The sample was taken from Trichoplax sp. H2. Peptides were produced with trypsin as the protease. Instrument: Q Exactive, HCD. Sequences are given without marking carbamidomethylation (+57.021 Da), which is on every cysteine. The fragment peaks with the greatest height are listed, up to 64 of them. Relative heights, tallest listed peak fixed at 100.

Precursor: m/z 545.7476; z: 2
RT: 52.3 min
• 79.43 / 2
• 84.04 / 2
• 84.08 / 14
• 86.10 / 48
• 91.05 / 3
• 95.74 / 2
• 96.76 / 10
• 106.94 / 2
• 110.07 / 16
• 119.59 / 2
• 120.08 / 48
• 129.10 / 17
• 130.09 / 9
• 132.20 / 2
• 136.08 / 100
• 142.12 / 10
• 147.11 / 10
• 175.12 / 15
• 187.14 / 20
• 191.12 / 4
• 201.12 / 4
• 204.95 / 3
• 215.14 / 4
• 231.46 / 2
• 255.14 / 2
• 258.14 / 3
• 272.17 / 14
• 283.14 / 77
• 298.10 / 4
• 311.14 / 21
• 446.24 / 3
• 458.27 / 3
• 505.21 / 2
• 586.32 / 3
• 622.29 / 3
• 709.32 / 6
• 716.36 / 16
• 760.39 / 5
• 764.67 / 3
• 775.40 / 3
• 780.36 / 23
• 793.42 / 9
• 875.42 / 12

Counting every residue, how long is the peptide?
Its length is 9 residues.

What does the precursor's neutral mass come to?
1089.481 Da, calculated as (m/z − 1.00728) × 2.

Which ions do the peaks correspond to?
147.11: y1 +K
622.29: y5
709.32: y6 +S
780.36: y7 +A
311.14: b2 +YF
129.10: y1-H2O
130.09: y1-NH3
258.14: y2-NH3
716.36: y7-CH4SO
283.14: a2
84.04: imm. E-H2O
84.08: imm. K-NH3
120.08: imm. F
136.08: imm. Y

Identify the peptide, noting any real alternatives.
YFASEM(+15.99)AQK
Confidence: 0.98
Alternatives: none close

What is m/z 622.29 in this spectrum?
The m/z 622.29 peak is y5, meaning the last 5 residues (EMAQK), charge 1+.